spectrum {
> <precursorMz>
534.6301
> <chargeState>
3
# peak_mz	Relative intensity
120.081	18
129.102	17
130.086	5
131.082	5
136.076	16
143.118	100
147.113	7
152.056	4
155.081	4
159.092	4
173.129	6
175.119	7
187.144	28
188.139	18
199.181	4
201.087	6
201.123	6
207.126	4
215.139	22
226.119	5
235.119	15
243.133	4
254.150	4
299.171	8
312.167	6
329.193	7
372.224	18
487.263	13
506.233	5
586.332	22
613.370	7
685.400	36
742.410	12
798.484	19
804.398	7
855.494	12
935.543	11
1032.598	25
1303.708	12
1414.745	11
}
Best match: [Carbamidomethyl]-LQAEAPHIVVGTPGR (prob. 75%); another sequence or form (prob. 25%)
Precursor neutral mass: 1600.868 Da
Peak identities: a1 143.118 | int. PG 155.081 | y1 175.119 | int. AE 201.087 | int. PH-CO 207.126 | int. PH 235.119 | b2 299.171 | y3-NH3 312.167 | y3 329.193 | y5 487.263 | y6 586.332 | y7 685.400 | y8 798.484 | b7 804.398 | y9 935.543 | y10 1032.598 | y13 1303.708 | y14-NH3 1414.745

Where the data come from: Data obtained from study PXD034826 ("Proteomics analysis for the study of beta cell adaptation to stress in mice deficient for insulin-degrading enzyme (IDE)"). The sample comes from Mus musculus. Conditions of this sample: strain: NOD; material: pancreatic islets. Proteins were cut into peptides with trypsin. Spectra from timsTOF. Where isotope peaks gave a fragment's charge, it was converted to its singly charged m/z.